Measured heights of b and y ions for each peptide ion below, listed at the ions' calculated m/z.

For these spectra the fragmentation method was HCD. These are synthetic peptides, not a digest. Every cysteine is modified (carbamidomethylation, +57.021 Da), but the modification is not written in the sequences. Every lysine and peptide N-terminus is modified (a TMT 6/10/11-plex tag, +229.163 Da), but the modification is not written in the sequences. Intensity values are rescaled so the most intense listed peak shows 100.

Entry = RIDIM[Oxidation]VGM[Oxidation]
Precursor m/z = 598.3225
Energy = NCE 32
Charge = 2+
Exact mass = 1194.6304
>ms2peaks
[166.053:97] <y(1)>
[223.075:76] <y(2)>
[322.143:22] <y(3)>
[364.237:26] <b(4) 2+>
[386.271:11] <b(1)>
[437.755:100] <b(5) 2+>
[487.289:30] <b(6) 2+>
[515.799:82] <b(7) 2+>
[614.382:100] <b(3)>
[727.466:32] <b(4)>
[874.502:41] <b(5)>
[973.570:29] <b(6)>
[1030.592:16] <b(7)>

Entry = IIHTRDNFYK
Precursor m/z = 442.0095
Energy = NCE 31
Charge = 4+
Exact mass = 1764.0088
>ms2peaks
[270.173:3] <y(2) 2+>
[297.202:3] <b(3) 2+>
[322.529:7] <b(6) 3+>
[343.254:15] <b(1)>
[347.726:1] <b(4) 2+>
[360.543:13] <b(7) 3+>
[376.276:100] <y(1)>
[409.566:2] <b(8) 3+>
[425.777:1] <b(5) 2+>
[437.233:4] <y(8) 3+>
[456.338:19] <b(2)>
[474.928:1] <y(9) 3+>
[483.290:8] <b(6) 2+>
[536.293:4] <y(6) 2+>
[539.339:38] <y(2)>
[540.312:72] <b(7) 2+>
[586.817:27] <y(7) 2+>
[593.397:2] <b(3)>
[613.846:30] <b(8) 2+>
[655.346:7] <y(8) 2+>
[686.407:2] <y(3)>
[800.450:1] <y(4)>

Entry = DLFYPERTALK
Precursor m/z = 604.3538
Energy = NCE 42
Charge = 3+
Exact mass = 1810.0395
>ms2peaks
[345.197:75] <b(1)>
[376.276:60] <y(1)>
[409.276:17] <y(5) 2+>
[458.281:58] <b(2)>
[489.360:35] <y(2)>
[522.324:11] <y(7) 2+>
[560.397:32] <y(3)>
[575.808:9] <b(7) 2+>
[603.856:8] <y(8) 2+>
[605.350:100] <b(3)>
[661.445:28] <y(4)>
[677.390:9] <y(9) 2+>
[718.393:5] <b(10) 2+>
[733.932:31] <y(10) 2+>
[768.413:57] <b(4)>
[994.508:5] <b(6)>
[1043.641:7] <y(7)>
[1206.704:3] <y(8)>

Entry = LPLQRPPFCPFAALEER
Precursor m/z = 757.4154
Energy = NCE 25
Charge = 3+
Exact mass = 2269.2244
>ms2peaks
[175.119:21] <y(1)>
[304.162:55] <y(2)>
[343.254:75] <b(1)>
[419.279:23] <b(5) 2+>
[466.745:2] <y(8) 2+>
[546.761:1] <y(9) 2+>
[553.391:2] <b(3)>
[589.866:2] <b(8) 2+>
[617.325:2] <y(5)>
[669.881:5] <b(9) 2+>
[681.450:1] <b(4)>
[688.362:1] <y(6)>
[717.348:11] <y(12) 2+>
[791.942:3] <b(11) 2+>
[795.398:2] <y(13) 2+>
[827.460:4] <b(12) 2+>
[837.551:2] <b(5)>
[859.428:1] <y(14) 2+>
[862.979:9] <b(13) 2+>
[919.521:7] <b(14) 2+>
[932.484:6] <y(8)>
[964.496:100] <y(16) 2+>
[984.042:56] <b(15) 2+>
[1048.564:18] <b(16) 2+>
[1092.514:2] <y(9)>
[1433.688:7] <y(12)>

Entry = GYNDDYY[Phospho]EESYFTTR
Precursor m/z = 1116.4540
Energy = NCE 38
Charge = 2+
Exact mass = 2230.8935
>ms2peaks
[175.119:67] <y(1)>
[276.167:26] <y(2)>
[287.192:56] <b(1)>
[377.214:26] <y(3)>
[450.255:33] <b(2)>
[524.283:26] <y(4)>
[564.298:32] <b(3)>
[679.325:83] <b(4)>
[687.346:16] <y(5)>
[774.378:45] <y(6)>
[794.352:100] <b(5)>
[903.421:23] <y(7)>
[957.415:50] <b(6)>
[1032.463:12] <y(8)>
[1200.445:16] <b(7)>
[1275.493:5] <y(9)>
[1329.487:11] <b(8)>
[1438.556:28] <y(10)>
[1458.530:9] <b(9)>
[1545.562:4] <b(10)>
[1553.583:19] <y(11)>
[1668.610:3] <y(12)>
[1782.653:3] <y(13)>